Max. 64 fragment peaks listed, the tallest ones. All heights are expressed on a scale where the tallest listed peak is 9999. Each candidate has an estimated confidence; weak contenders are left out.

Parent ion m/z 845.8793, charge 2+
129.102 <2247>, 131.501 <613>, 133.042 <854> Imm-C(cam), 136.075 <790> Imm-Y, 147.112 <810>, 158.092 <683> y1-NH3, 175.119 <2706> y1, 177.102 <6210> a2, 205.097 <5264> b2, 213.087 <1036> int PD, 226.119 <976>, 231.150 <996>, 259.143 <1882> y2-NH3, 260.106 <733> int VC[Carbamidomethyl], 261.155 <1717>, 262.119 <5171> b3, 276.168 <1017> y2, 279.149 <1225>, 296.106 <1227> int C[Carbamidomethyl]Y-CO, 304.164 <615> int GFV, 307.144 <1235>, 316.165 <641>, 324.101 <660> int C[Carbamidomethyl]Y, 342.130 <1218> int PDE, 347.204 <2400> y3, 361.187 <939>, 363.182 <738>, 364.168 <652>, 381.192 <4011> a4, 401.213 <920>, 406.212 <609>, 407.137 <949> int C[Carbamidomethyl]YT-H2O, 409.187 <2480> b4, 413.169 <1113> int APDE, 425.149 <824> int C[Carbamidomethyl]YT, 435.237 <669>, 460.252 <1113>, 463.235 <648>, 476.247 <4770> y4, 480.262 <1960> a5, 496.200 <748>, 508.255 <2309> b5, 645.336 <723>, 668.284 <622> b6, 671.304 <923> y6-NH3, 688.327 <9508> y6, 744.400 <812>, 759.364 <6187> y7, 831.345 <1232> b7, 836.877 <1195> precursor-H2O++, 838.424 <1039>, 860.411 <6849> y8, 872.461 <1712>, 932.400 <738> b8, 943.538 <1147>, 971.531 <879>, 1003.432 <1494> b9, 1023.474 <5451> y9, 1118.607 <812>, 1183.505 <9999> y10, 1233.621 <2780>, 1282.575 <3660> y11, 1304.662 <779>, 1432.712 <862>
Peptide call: GFGFVC[Carbamidomethyl]YTAPDEATR [confident]
Mods: carbamidomethylation on C6 | Chemical formula: C75H107N19O24S | Precursor error: -1.0 ppm | Bond coverage: 12 of 14 | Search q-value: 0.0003 | From protein: Polyadenylate-binding protein 1-A (pabpc1A, Q54BM2) | Organism: Dictyostelium discoideum | Measured neutral mass: 1689.744 Da | Order not shown by the fragments: G1-F2, P10-D11

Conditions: In terms of species, the sample is from Dictyostelium discoideum. Recorded for this sample: strain: AX3; genotype: wild type; treatment: immunoprecipitation with anti-O-Ser-fucose antibody; extract: anti-FOS immunoprecipitate. The proteins were cleaved with trypsin. The fragmentation method was HCD, and the measurements were made on Q Exactive Plus.